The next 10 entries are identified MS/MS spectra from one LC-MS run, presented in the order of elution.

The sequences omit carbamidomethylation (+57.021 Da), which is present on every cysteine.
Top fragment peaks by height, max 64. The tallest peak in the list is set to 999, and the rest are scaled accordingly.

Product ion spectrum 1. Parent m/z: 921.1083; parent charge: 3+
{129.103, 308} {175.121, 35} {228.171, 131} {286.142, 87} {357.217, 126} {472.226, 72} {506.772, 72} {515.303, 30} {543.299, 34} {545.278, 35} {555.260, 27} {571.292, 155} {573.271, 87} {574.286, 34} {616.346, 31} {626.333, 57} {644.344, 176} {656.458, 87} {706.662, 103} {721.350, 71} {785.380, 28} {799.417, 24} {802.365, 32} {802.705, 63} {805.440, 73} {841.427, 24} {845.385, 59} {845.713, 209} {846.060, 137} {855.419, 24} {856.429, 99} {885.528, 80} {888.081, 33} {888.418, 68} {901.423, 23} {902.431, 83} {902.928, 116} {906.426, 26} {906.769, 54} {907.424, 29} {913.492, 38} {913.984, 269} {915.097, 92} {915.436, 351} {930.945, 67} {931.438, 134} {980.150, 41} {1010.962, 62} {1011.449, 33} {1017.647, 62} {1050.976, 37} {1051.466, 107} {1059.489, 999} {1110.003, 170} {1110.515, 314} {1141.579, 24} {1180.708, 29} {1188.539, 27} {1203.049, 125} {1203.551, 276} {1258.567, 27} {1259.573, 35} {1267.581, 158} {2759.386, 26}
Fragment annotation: y1 at 175.121, y9 at 799.417, y11++ at 506.772, y12 at 1141.579, y12++ at 571.292, y15++ at 721.350, y16++ at 785.380, y18++ at 902.431, y19++ at 930.945, y20++ at 1010.962, y21++ at 1059.489, y22++ at 1110.003, y23++ at 1203.049, y24++ at 1267.581, y25+++ at 888.081, b2 at 228.171, b3 at 357.217, b4 at 543.299, b5 at 644.344, b7 at 901.423, y17-NH3++ at 845.385, y21-NH3++ at 1050.976, y24-H2O++ at 1258.567, b5-H2O at 626.333, b14-NH3++ at 802.365, a4 at 515.303, a5 at 616.346, prec-H2O+++ at 915.097, prec-NH3+++ at 915.436, int(KEWT) at 545.278, y25+++ iso1 at 888.418, y18++ iso1 at 902.928, y22++ iso1 at 1110.515, y23++ iso1 at 1203.551
Top candidate: VKEWTPCGPHQGQDEGRGPAPGSGTR (confidence 0.99)
Order taken from the database: P9-H10, G12-D14, G16-R17, G18-T25

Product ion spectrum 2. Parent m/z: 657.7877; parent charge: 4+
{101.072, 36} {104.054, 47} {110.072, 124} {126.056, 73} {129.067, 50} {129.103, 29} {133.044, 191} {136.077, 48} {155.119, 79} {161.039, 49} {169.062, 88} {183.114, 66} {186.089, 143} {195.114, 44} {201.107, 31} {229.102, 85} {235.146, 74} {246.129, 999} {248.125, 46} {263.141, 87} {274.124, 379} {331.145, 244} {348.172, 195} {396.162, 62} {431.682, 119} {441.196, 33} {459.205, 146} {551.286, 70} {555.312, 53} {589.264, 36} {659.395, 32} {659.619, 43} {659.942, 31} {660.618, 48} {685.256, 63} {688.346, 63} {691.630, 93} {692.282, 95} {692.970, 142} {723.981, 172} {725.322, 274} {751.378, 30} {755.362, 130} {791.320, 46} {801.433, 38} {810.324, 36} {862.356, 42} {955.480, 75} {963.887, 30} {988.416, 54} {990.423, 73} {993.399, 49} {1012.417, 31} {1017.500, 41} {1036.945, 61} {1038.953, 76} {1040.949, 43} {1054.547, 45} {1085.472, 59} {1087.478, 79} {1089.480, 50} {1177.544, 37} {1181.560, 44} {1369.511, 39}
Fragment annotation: y4 at 551.286, y5 at 688.346, y6 at 801.433, y8 at 1017.500, y9 at 1177.544, y16++ at 988.416, y17++ at 1036.945, y17+++ at 691.630, y18++ at 1085.472, y18+++ at 723.981, b2 at 274.124, b3 at 331.145, b4 at 459.205, y1-H2O at 129.103, b4-H2O at 441.196, a1 at 133.044, a2 at 246.129, int(GQ) at 186.089, int(PP) at 195.114, immonium Q at 101.072, immonium M at 104.054, immonium H at 110.072
Top candidate: CLGQPPPCHSDAMCTDLHFQEK (confidence 0.90)
Order taken from the database: C1-L2, P7-M13, T15-D16, F19-K22

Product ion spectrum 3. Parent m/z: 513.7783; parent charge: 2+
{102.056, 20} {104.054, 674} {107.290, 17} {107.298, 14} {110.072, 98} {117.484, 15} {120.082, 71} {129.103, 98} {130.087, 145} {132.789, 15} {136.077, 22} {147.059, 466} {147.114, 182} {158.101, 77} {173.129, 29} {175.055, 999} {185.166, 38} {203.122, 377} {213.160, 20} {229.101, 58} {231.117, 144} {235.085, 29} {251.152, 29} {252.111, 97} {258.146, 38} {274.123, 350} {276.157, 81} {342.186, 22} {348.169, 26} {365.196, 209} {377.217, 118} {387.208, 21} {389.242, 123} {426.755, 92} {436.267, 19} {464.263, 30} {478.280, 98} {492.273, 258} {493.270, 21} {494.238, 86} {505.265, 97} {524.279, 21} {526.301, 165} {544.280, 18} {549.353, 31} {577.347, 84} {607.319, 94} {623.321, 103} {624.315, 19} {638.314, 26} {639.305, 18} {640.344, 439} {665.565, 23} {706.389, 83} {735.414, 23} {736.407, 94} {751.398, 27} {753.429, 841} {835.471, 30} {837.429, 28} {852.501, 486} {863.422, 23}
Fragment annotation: y1 at 147.114, y2 at 276.157, y3 at 389.242, y4 at 526.301, y5 at 640.344, y6 at 753.429, y6++ at 377.217, y7 at 852.501, y7++ at 426.755, b1 at 175.055, b2 at 274.123, b3 at 387.208, b5 at 638.314, b6 at 751.398, y1-H2O at 129.103, y1-NH3 at 130.087, y2-H2O at 258.146, y5-NH3 at 623.321, y6-H2O at 735.414, y6-NH3 at 736.407, y7-NH3 at 835.471, a1 at 147.059, prec-NH3++ at 505.265, int(VI-CO) at 185.166, int(VI) at 213.160, int(HL) at 251.152, int(NH) at 252.111, int(INH) at 365.196, int(VINH) at 464.263, int(INHL) at 478.280, int(NHLE) at 494.238, immonium E at 102.056, immonium M at 104.054, immonium H at 110.072
Top candidate: (+43.01)-MVINHLEK (confidence 0.99)
Order taken from the database: none

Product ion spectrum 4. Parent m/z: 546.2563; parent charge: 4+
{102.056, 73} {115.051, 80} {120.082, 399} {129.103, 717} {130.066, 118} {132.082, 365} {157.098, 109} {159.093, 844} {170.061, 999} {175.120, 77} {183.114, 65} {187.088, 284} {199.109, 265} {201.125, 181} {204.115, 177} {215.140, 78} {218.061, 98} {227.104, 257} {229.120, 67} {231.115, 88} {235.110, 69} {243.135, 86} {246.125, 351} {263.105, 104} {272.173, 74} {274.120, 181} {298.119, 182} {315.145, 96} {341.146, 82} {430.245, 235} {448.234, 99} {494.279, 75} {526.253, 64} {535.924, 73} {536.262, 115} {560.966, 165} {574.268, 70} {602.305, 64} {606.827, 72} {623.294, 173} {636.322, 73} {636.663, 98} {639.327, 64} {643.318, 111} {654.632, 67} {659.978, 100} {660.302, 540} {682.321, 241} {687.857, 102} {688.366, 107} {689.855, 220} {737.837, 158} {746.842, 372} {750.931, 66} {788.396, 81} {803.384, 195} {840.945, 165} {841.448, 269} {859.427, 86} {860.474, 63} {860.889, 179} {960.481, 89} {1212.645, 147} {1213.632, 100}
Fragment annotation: y1 at 175.120, y2 at 272.173, y4 at 430.245, y6 at 660.302, y7 at 788.396, y8 at 859.427, y9 at 960.481, y11++ at 602.305, y12++ at 682.321, y13++ at 746.842, y14++ at 803.384, y14+++ at 535.924, y15++ at 860.889, y15+++ at 574.268, y16+++ at 623.294, b2 at 315.145, y13-H2O++ at 737.837, b2-NH3 at 298.119, immonium E at 102.056, immonium F at 120.082, immonium W at 159.093, y14+++ iso1 at 536.262
Top candidate: WQFDIECDKTAKDDSAPR (confidence 0.99)
Order taken from the database: W1-Q2, D8-K9, S15-A16

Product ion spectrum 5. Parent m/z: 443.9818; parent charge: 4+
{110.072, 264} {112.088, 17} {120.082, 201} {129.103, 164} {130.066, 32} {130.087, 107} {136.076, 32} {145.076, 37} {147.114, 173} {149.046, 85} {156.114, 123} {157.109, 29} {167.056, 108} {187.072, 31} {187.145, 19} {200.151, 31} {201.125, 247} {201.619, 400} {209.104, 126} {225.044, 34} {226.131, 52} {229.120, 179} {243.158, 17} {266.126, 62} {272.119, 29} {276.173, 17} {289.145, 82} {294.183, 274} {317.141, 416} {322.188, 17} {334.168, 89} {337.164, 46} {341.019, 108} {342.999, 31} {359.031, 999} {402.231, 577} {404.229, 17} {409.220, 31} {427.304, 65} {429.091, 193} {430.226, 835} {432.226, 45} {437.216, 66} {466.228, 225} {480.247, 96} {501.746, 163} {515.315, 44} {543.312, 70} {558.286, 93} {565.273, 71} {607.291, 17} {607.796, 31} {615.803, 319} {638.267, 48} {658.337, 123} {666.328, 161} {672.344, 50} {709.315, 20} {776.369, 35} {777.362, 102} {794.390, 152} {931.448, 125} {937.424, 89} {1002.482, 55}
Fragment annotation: y1 at 147.114, y2 at 294.183, y4 at 480.247, y5 at 666.328, y6 at 794.390, y7 at 931.448, y7++ at 466.228, y8 at 1002.482, y8++ at 501.746, y9++ at 558.286, y10++ at 615.803, y11++ at 672.344, b2 at 317.141, b3 at 430.226, b4 at 543.312, b5 at 658.337, y1-H2O at 129.103, y1-NH3 at 130.087, y2-H2O at 276.173, y6-NH3 at 777.362, y10-NH3++ at 607.291, a2 at 289.145, a3 at 402.231, a4 at 515.315, int(GE) at 187.072, int(LD-CO) at 201.125, int(AH) at 209.104, int(LD) at 229.120, int(HQ) at 266.126, int(LAH) at 322.188, int(AHQ) at 337.164, int(DLAH) at 437.216, immonium H at 110.072, immonium R-NH3 at 112.088, immonium F at 120.082
Top candidate: RCILDLAHQWGEFK (confidence 0.99)
Order taken from the database: R1-C2, G11-E12

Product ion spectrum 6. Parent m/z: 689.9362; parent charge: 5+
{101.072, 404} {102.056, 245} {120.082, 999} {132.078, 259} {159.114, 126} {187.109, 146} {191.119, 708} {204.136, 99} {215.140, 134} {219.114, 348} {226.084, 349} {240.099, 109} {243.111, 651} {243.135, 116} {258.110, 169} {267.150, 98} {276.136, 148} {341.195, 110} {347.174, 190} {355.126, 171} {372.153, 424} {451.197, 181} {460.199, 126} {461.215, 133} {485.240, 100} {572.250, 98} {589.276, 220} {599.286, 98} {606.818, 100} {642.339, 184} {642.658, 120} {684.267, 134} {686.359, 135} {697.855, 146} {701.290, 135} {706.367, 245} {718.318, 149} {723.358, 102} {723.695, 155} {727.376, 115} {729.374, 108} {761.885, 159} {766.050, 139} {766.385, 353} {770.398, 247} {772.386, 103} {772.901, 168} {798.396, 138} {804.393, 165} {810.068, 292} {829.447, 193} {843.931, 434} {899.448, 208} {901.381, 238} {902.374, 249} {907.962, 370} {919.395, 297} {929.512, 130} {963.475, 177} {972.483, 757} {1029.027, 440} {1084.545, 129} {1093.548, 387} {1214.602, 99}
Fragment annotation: y2 at 204.136, y3 at 341.195, y5 at 599.286, y6 at 727.376, y10++ at 606.818, y11++ at 642.339, y12++ at 706.367, y13++ at 770.398, y14++ at 843.931, y15++ at 907.962, y16++ at 972.483, y17++ at 1029.027, y17+++ at 686.359, y18++ at 1093.548, y18+++ at 729.374, y20++ at 1214.602, y20+++ at 810.068, b2 at 219.114, b3 at 347.174, b4 at 461.215, b5 at 589.276, b6 at 718.318, b8 at 919.395, y2-NH3 at 187.109, y12-NH3++ at 697.855, y13-NH3++ at 761.885, y15-NH3++ at 899.448, y16-H2O++ at 963.475, y18-H2O++ at 1084.545, b5-NH3 at 572.250, b6-NH3 at 701.290, b8-H2O at 901.381, b8-NH3 at 902.374, a2 at 191.119, int(EI-CO) at 215.140, int(QE-H2O) at 240.099, int(QN) at 243.111, int(EI) at 243.135, int(QE) at 258.110, int(FQ) at 276.136, int(NQE) at 372.153, int(NQEI) at 485.240, immonium Q at 101.072, immonium E at 102.056, immonium F at 120.082
Top candidate: AFQNQENSVNQEIEQFQQAIEKDKEEHGK (confidence 0.99)
Order taken from the database: A1-F2, N7-S8, N10-Q11, I20-D23, G28-K29

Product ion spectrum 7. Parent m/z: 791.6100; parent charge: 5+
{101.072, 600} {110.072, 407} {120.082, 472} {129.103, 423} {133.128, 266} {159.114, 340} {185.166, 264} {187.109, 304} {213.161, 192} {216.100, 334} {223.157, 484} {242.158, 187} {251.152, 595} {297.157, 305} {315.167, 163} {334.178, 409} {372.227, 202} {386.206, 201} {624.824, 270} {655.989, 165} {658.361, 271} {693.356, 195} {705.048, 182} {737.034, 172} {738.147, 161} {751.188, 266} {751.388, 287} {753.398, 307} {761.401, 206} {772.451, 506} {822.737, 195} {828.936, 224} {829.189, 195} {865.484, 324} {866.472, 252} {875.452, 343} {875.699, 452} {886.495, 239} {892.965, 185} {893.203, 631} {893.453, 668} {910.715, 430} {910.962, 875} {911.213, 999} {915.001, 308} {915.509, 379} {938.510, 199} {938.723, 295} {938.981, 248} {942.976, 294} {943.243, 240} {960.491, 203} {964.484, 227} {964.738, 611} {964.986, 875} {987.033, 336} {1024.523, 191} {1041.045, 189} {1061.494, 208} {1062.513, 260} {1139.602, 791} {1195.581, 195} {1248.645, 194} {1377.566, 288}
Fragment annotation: y3 at 372.227, y6 at 772.451, y7 at 886.495, y11 at 1248.645, y11++ at 624.824, y14++ at 753.398, y16++ at 866.472, y17++ at 915.001, y19++ at 1041.045, b2 at 187.109, b3 at 315.167, b4 at 386.206, y1-H2O at 129.103, y5-NH3 at 658.361, b3-H2O at 297.157, a2 at 159.114, immonium Q at 101.072, immonium H at 110.072, immonium F at 120.082, y17++ iso1 at 915.509
Top candidate: VSQAAADLKQFCLQNAQHDPLLTGVSSSTNPFRPQK (confidence 0.90)
Order taken from the database: V1-S2, A5-Q17, H18-D19, T23-V25, S26-T29, P31-R33, P34-K36

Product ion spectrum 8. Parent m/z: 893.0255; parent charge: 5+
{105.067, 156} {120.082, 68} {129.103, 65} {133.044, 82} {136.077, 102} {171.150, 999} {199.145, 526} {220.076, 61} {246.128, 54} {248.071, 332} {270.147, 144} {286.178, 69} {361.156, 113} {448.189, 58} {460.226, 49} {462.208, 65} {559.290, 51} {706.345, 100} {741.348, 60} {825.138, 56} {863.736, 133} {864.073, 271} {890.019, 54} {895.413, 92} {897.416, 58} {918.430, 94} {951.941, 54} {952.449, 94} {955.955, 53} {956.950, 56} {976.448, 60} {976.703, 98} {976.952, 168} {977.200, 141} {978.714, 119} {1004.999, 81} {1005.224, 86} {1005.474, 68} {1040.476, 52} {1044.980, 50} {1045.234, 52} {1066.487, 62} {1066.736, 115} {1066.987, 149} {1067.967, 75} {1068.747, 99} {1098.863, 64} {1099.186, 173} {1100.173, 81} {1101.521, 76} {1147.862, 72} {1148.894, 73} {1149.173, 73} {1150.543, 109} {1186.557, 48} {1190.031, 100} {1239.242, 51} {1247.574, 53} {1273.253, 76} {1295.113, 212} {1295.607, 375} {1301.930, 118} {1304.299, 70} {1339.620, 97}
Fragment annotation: y12+++ at 462.208, y13++ at 741.348, y16++ at 895.413, y17++ at 951.941, y21++ at 1190.031, y23++ at 1295.113, y23+++ at 863.736, y28+++ at 1066.487, y29+++ at 1098.863, y30+++ at 1147.862, b2 at 199.145, b3 at 286.178, b5 at 559.290, y1-H2O at 129.103, b17-NH3++ at 976.952, a2 at 171.150, int(SCL) at 361.156, int(SCLS) at 448.189, int(VSCL) at 460.226, int(PDKTTY) at 706.345, immonium F at 120.082, immonium C(cam) at 133.044, immonium Y at 136.077, y23+++ iso1 at 864.073, y17++ iso1 at 952.449, y23++ iso1 at 1295.607
Top candidate: VVSCLSTCIFPDKTTYPIDETMIHNGPPHNSNFGYSYAK (confidence 0.90)
Order taken from the database: C4-L5, S6-I9, D12-Y16, P17-I18, D19-M22, H24-G26, P28-K39

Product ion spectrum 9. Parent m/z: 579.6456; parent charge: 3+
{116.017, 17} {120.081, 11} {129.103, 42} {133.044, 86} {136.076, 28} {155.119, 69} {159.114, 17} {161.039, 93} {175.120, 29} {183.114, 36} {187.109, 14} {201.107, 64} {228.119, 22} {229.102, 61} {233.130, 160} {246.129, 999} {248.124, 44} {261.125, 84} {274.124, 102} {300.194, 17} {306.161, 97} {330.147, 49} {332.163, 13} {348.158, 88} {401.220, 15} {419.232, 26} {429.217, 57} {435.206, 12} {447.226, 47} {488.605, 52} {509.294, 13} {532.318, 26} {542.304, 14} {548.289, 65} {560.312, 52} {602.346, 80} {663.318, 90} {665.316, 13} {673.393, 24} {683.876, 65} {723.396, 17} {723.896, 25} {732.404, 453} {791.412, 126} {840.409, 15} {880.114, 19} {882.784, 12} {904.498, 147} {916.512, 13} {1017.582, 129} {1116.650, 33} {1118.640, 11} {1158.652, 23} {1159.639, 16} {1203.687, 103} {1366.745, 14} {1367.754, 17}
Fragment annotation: y1 at 175.120, y2 at 306.161, y3 at 435.206, y4 at 548.289, y5 at 663.318, y5++ at 332.163, y6 at 791.412, y7 at 904.498, y8 at 1017.582, y8++ at 509.294, y9 at 1116.650, y10 at 1203.687, y10++ at 602.346, y11 at 1366.745, y11++ at 683.876, y12++ at 732.404, y12+++ at 488.605, b2 at 274.124, y12-H2O++ at 723.396, y12-NH3++ at 723.896, a1 at 133.044, a2 at 246.129, int(SV-CO) at 159.114, int(SV) at 187.109, int(PY-CO) at 233.130, int(PY) at 261.125, int(SVL) at 300.194, int(PYS-H2O) at 330.147, int(PYS) at 348.158, int(PYSV) at 447.226, int(PYSVL) at 560.312, int(PYSVLL) at 673.393, immonium Y at 136.076, y11 iso1 at 1367.754
Top candidate: CIPYSVLLKDLEMR (confidence 0.99)
Order taken from the database: C1-I2

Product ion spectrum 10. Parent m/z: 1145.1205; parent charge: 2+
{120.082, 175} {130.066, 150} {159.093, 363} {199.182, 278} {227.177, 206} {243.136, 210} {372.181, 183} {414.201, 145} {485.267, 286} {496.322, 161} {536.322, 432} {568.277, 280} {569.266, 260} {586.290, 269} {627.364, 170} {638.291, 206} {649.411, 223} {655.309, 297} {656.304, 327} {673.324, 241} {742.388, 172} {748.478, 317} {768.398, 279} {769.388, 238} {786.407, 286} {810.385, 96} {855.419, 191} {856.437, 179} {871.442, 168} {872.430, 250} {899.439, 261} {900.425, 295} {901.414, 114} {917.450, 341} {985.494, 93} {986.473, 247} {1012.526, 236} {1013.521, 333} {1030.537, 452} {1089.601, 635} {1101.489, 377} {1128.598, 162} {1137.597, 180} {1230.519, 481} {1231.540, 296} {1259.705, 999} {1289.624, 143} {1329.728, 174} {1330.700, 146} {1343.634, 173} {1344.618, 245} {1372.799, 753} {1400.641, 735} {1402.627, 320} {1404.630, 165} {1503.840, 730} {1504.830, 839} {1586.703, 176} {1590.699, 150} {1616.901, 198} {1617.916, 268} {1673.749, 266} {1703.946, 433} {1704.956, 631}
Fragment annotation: y4 at 536.322, y5 at 649.411, y6 at 748.478, y9 at 1089.601, y11 at 1259.705, y12 at 1372.799, y13 at 1503.840, y15 at 1703.946, b6 at 586.290, b7 at 673.324, b8 at 786.407, b9 at 917.450, b10 at 1030.537, b6-H2O at 568.277, b6-NH3 at 569.266, b7-H2O at 655.309, b7-NH3 at 656.304, b8-H2O at 768.398, b8-NH3 at 769.388, b9-H2O at 899.439, b9-NH3 at 900.425, b10-H2O at 1012.526, int(LI-CO) at 199.182, int(LI) at 227.177, int(NEGL) at 414.201, immonium F at 120.082, y15 iso1 at 1704.956
Top candidate: ATNEGLSLMLIGPEDVINFKK (confidence 0.90)
Order taken from the database: A1-L6, I11-G12, P13-D15, N18-K21

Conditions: Sample species: Homo sapiens. Protein cleavage by trypsin. The fragments were produced by HCD.